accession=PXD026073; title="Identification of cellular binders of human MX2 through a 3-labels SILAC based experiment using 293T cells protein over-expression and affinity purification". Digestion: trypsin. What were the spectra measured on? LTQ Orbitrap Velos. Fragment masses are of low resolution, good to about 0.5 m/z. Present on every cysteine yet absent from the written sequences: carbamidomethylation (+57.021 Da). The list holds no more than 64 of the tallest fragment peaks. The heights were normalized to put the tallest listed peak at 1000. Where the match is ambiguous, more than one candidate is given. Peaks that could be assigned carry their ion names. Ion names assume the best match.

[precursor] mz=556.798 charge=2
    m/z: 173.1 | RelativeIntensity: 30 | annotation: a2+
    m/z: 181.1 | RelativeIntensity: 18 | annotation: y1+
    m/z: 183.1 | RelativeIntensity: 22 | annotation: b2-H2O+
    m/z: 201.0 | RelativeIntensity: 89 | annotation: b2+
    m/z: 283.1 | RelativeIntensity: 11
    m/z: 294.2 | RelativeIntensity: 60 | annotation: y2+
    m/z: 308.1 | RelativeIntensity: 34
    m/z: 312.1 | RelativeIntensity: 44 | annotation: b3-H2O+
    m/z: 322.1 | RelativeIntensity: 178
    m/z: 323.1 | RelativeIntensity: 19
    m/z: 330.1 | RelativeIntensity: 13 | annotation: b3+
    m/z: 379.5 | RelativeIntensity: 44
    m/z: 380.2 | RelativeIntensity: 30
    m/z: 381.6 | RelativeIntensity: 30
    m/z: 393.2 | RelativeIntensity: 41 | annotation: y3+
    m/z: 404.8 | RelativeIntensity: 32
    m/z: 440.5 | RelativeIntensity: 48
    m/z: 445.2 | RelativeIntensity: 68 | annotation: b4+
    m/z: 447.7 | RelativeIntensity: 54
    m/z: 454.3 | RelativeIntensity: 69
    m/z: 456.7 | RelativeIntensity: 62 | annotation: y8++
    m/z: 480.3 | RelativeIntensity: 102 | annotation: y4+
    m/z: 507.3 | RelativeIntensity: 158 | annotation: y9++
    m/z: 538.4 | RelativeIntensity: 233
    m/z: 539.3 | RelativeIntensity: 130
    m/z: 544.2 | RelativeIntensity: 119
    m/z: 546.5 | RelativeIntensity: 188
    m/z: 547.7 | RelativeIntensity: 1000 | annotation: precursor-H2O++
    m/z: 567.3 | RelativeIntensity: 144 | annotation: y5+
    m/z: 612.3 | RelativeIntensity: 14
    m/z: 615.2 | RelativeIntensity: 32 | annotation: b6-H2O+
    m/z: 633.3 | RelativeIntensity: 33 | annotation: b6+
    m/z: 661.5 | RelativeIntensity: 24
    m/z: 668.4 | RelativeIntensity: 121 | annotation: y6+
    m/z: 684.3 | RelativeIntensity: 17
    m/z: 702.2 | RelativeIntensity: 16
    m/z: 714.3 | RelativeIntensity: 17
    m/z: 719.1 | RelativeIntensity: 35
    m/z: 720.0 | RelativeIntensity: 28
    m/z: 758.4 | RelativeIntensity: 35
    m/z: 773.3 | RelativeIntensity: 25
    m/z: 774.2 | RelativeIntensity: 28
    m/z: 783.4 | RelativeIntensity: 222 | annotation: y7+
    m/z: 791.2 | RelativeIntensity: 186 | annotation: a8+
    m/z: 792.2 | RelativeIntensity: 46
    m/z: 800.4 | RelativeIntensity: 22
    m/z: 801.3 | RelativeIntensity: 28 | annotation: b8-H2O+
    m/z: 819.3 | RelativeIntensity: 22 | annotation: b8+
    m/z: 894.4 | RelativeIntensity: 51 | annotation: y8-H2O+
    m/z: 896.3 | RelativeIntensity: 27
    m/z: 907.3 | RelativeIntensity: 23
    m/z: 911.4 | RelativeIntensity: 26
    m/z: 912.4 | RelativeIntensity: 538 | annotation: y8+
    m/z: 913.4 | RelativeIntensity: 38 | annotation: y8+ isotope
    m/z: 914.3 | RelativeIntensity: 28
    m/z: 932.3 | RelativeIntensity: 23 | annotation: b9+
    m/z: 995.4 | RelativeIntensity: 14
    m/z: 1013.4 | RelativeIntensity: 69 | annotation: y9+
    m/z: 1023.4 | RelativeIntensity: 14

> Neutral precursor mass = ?
First m/z − 1.00728, then × 2: 1111.581 Da.

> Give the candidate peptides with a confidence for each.
- VTEDTSSVLR[+6.0201] (99%)